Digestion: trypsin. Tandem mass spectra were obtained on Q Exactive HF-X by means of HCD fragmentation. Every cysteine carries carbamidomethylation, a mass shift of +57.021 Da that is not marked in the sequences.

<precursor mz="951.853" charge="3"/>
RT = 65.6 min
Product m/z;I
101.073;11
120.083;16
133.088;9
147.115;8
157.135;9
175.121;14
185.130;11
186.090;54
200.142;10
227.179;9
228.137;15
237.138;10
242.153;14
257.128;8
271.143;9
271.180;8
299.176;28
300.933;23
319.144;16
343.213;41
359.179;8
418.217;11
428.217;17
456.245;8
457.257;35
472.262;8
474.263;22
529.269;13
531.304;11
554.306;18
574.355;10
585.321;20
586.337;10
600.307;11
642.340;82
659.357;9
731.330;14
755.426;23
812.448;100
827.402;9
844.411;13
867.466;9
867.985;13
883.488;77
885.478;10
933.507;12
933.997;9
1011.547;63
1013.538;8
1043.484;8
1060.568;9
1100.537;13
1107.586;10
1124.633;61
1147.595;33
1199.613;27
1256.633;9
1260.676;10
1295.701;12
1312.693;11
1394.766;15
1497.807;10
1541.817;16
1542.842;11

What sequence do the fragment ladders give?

The precursor appears at m/z 951.853 with charge 3+; its neutral mass is 2852.537 Da.

Here is the y series, read from the C-terminus and starting from water plus a proton (19.018):
y1 175.121: +156.103 = R
y3 343.213: +168.092 = possibly A + P (order not shown)
y4 457.257: +114.044 = N
y5 585.321: +128.064 = Q
y6 642.340: +57.019 = G
y7 755.426: +113.086 = L/I
y8 812.448: +57.022 = G
y9 883.488: +71.040 = A
y10 1011.547: +128.059 = Q
y11 1124.633: +113.086 = L/I
y? 1394.766: +270.133 = possibly N + R (order not shown)
From the last y ion to the whole peptide (MH+): 1458.78 = a gap (residues unknown)

b fragments, read from the N-terminus, starting with one proton (1.007):
b2 186.090: +185.083 = possibly A + N, or G + Q (order not shown)
b3 299.176: +113.086 = L/I
b4 428.217: +129.041 = E
b5 529.269: +101.052 = T
b7 731.330: +202.061 = possibly A + M, or D + S (order not shown)
b8 844.411: +113.081 = L/I
b10 1100.537: +256.126 = possibly Q + Q
b11 1199.613: +99.076 = V
b12 1312.693: +113.080 = L/I

From b 1312.693, y 1394.766 and the neutral mass: 147.09 = F

These singly charged ions give only part of the sequence: <gap 185.083>LET<gap 202.061>L<gap 256.126>VLF<gap 270.133>LQAGLGQN<gap 168.092>R. Leu and Ile weigh the same, so both are written L.

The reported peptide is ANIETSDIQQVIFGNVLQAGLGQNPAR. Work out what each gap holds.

185.083: AN, 185.080 by calculation
202.061: SD, 202.059 by calculation
256.126: QQ, 256.117 by calculation
270.133: GNV, 270.133 by calculation
168.092: PA, 168.090 by calculation
Total: 2852.478 Da calculated, 2852.537 Da from the precursor.

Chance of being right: 0.90
Fragment assignments: 101.07: imm Q, 120.08: imm F, 175.12: y1, 186.09: b2, 200.14: internal NI-28, 228.14: internal NI, 242.15: internal IQ, 257.13: internal QQ, 271.14: internal GNV, 271.18: a3, 299.18: b3, 319.14: internal FGN, 343.21: y3, 418.22: internal FGNV, 428.22: b4, 457.26: y4, 529.27: b5, 554.31: y11-17^2, 585.32: y5, 642.34: y6, 731.33: b7, 755.43: y7, 812.45: y8, 844.41: b8, 883.49: y9, 1011.55: y10, 1100.54: b10, 1124.63: y11, 1199.61: b11, 1312.69: b12, 1394.77: y14